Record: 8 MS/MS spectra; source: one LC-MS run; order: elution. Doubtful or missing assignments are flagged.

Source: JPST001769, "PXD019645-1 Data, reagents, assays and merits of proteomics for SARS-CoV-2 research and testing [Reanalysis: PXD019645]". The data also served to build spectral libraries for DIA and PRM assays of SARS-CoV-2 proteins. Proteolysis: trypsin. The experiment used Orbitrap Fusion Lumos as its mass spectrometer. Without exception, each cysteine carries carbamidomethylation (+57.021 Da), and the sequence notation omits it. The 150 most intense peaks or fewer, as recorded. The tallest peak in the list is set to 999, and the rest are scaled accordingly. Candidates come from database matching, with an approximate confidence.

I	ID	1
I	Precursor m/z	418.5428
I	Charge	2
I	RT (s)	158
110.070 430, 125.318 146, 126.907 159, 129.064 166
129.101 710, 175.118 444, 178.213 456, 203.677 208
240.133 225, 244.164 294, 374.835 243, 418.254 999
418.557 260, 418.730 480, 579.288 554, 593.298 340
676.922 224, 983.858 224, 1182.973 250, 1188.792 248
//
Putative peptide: no peptide assigned
Measured neutral mass: 835.071 Da

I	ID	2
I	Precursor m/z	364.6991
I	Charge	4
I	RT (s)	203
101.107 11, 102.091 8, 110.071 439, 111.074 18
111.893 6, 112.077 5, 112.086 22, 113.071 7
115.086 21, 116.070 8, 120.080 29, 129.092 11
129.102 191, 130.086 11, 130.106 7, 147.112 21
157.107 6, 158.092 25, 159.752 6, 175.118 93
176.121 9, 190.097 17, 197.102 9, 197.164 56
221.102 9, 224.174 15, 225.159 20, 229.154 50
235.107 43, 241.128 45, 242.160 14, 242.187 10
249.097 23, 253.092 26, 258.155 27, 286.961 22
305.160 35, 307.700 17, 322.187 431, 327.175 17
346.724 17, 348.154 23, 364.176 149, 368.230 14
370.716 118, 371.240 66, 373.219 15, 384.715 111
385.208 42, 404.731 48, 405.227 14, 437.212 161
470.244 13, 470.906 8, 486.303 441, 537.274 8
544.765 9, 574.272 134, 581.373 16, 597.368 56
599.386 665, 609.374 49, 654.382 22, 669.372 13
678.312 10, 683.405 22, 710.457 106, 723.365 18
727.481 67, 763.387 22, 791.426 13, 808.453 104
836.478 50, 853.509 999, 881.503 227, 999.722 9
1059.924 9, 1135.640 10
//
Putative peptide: none found
Measured neutral mass: 1454.767 Da

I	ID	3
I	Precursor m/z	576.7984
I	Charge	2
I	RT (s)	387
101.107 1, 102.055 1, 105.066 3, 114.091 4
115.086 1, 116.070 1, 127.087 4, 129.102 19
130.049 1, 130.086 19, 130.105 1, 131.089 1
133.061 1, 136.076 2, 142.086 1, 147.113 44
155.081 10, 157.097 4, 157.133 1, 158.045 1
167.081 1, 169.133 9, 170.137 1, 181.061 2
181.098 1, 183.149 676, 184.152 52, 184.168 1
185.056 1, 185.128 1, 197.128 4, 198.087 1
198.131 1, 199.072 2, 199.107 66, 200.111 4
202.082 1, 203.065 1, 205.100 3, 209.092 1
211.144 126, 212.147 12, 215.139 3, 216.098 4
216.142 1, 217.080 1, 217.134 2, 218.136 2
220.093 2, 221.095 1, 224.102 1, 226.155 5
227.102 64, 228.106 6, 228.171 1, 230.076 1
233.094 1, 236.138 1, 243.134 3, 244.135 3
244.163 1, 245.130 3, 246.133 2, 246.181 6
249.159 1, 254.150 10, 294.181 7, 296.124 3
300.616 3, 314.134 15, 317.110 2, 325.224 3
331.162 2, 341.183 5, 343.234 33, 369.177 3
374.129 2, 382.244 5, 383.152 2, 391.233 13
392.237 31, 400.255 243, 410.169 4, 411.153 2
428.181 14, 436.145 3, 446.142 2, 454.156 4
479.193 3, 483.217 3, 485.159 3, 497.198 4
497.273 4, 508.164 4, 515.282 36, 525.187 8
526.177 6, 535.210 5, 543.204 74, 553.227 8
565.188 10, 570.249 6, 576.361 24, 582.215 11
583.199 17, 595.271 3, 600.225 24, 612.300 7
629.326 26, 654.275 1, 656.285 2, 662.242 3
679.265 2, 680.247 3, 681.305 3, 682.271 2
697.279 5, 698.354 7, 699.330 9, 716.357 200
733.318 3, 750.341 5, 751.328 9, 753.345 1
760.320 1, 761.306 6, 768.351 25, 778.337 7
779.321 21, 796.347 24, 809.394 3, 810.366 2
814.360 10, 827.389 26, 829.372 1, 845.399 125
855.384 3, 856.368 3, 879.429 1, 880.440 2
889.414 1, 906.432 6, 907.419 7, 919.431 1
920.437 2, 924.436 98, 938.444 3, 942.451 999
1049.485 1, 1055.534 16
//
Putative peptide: not identified
Measured neutral mass: 1151.582 Da

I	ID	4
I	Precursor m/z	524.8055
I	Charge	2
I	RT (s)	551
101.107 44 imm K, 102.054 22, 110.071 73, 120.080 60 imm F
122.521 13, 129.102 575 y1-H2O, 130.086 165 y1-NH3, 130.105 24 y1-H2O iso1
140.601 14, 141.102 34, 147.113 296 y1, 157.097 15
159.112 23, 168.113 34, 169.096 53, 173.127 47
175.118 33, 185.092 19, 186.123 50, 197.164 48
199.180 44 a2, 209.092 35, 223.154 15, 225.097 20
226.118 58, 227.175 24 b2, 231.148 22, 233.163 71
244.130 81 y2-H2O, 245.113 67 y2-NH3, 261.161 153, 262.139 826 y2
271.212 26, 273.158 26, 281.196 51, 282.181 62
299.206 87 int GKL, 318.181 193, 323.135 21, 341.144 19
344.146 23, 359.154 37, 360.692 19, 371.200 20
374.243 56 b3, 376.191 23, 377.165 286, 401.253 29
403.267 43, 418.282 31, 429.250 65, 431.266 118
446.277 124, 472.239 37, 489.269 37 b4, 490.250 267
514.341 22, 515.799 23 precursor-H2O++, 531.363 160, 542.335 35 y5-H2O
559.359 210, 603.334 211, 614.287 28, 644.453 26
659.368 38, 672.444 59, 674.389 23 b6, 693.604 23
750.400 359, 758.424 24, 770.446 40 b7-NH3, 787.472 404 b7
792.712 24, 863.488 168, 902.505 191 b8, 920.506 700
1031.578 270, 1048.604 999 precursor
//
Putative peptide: LIFDGKLDK
Match confidence: 0.60
Measured neutral mass: 1047.596 Da

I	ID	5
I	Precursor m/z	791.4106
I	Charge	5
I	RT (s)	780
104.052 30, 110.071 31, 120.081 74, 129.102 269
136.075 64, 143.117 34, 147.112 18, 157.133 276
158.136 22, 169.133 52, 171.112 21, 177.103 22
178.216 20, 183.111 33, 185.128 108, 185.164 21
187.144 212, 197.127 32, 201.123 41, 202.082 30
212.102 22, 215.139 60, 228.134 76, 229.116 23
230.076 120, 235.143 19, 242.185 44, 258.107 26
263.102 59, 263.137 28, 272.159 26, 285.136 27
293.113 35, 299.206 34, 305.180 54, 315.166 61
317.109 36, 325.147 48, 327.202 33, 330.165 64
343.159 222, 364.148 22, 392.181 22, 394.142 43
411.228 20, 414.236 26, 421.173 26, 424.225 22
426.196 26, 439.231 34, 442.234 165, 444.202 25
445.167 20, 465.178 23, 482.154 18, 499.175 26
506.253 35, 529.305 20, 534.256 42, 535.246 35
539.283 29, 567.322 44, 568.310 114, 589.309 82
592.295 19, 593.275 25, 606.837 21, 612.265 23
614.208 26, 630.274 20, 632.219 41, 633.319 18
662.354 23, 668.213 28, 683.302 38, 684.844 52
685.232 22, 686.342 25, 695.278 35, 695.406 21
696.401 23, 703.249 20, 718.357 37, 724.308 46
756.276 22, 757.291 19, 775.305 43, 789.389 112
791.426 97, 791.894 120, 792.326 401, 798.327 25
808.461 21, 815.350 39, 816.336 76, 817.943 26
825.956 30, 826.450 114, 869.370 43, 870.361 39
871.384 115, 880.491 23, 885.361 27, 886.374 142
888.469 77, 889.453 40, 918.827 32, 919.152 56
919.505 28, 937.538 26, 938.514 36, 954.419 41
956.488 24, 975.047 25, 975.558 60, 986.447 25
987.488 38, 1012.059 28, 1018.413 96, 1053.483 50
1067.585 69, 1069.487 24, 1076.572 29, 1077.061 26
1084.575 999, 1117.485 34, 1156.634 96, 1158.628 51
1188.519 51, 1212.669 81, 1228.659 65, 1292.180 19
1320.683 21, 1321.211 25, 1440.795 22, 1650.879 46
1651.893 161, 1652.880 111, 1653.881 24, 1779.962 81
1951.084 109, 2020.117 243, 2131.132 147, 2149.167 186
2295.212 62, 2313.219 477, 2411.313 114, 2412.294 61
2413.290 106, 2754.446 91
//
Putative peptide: unidentified
Measured neutral mass: 3952.017 Da

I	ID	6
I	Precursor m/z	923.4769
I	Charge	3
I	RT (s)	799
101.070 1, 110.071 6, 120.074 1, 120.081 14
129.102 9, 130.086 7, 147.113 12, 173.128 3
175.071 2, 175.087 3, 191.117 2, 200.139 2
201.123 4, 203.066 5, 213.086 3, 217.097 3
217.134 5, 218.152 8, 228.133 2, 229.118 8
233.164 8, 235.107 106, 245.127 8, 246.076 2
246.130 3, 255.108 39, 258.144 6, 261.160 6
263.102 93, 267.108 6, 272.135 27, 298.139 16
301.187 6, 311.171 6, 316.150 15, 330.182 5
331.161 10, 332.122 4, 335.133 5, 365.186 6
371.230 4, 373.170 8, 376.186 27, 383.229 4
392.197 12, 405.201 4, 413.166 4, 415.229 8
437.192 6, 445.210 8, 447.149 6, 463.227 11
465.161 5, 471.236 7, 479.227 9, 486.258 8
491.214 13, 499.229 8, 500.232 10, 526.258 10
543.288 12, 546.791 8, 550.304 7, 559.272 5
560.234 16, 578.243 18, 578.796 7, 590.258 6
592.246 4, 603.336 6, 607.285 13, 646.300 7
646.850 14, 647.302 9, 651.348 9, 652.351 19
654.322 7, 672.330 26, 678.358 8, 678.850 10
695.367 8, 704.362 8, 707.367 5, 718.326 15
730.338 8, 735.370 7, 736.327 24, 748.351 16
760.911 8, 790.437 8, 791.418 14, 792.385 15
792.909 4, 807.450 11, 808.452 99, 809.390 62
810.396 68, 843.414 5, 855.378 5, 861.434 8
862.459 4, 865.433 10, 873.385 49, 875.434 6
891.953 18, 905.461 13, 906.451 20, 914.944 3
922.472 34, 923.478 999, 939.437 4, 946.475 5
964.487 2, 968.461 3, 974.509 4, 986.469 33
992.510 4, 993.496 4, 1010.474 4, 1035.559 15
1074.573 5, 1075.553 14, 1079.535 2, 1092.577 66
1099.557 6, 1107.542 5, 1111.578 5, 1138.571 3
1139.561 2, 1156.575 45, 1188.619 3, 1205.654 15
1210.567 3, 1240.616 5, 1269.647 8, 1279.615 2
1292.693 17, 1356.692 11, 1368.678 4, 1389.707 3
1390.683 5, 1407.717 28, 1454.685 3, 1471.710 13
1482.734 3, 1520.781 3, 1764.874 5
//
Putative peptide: none found
Measured neutral mass: 2767.409 Da

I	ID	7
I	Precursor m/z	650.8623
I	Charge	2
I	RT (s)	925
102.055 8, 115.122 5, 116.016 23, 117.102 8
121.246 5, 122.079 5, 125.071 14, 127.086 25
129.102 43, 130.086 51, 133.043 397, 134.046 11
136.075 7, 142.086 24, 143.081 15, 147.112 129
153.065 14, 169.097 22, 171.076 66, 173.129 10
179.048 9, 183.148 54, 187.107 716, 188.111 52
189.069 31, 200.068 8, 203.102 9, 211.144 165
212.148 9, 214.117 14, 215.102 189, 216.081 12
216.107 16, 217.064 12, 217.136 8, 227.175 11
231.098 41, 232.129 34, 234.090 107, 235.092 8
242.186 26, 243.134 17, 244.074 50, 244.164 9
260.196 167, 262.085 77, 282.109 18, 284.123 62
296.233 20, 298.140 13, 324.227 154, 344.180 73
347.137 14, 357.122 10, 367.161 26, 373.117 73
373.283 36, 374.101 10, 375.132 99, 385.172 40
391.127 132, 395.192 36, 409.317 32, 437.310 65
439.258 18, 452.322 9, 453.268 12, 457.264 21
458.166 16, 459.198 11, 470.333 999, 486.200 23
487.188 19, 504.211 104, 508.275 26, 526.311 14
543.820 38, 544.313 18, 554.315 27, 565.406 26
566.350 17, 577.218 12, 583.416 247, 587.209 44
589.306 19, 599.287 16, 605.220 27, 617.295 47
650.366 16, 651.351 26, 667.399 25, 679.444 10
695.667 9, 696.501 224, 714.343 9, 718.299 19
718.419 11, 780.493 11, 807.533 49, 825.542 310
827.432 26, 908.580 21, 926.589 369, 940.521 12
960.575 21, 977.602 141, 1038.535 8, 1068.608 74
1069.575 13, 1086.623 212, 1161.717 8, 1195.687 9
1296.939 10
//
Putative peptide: no confident match
Measured neutral mass: 1299.710 Da

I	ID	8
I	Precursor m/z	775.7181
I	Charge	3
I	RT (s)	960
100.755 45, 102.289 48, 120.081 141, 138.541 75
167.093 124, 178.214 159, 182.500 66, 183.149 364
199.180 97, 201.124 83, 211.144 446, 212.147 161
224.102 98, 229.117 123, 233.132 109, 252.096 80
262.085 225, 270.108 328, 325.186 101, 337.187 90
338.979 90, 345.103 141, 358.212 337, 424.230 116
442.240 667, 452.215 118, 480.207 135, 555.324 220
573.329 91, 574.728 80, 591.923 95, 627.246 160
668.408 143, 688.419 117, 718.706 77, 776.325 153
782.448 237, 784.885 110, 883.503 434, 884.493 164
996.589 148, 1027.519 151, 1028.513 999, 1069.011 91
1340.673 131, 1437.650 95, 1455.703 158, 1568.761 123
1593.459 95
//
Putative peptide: no reliable match
Measured neutral mass: 2324.132 Da